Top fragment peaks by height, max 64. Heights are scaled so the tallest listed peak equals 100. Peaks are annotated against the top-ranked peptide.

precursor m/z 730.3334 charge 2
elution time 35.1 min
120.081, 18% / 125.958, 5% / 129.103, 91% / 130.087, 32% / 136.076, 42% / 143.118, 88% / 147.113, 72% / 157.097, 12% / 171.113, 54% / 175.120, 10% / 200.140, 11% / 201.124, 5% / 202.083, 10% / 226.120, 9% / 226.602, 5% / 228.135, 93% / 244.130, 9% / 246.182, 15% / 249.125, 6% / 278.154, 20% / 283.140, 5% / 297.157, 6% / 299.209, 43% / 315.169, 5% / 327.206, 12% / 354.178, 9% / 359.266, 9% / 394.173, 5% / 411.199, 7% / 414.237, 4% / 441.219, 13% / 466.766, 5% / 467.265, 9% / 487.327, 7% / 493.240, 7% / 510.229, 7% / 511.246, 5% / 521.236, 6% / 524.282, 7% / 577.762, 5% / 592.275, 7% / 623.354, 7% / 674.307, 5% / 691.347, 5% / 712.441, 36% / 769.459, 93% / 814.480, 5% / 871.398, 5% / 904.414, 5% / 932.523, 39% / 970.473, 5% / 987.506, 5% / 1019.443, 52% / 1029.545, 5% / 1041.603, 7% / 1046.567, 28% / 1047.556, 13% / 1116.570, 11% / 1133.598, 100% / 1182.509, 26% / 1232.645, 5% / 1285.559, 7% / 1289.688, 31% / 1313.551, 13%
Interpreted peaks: {"y1": 147.113, "y2": 278.154, "y3": 441.219, "y10^2": 592.275, "b8": 904.414, "b9": 1019.443, "b9^2": 510.229, "b10": 1182.509, "b11": 1313.551, "y1-H2O": 129.103, "y1-NH3": 130.087, "a2": 249.125, "a11": 1285.559, "F immonium": 120.081, "Y immonium": 136.076}
Peptide: FEGDRDLADYMK (90%)
Modified residues: none | Theoretical neutral mass: 1458.6449 Da | Precursor error: +5.0 ppm | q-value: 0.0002 | Measured neutral mass: 1458.652 Da | Order not fixed by the main ion series: F1-E2, G3-A8
Apparently also in the isolation window: AVGVSNYGPQQLVK (2+, m/z 730.40): b2 171.113, b3 228.135, y2 246.182, b4 327.206, y3 359.266, b5 414.237, y4 487.327, b7 691.347, y6 712.441, y7 769.459, y8 932.523, y9 1046.567, y10 1133.598, y12 1289.688

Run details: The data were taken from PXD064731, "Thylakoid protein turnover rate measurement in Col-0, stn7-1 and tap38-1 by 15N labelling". Taxon: Arabidopsis thaliana. Recorded for this sample: strain: Col-0; genotype: wild type; treatment: 15N metabolic labelling. The digesting enzyme was trypsin. Setup: Orbitrap Exploris 240, HCD.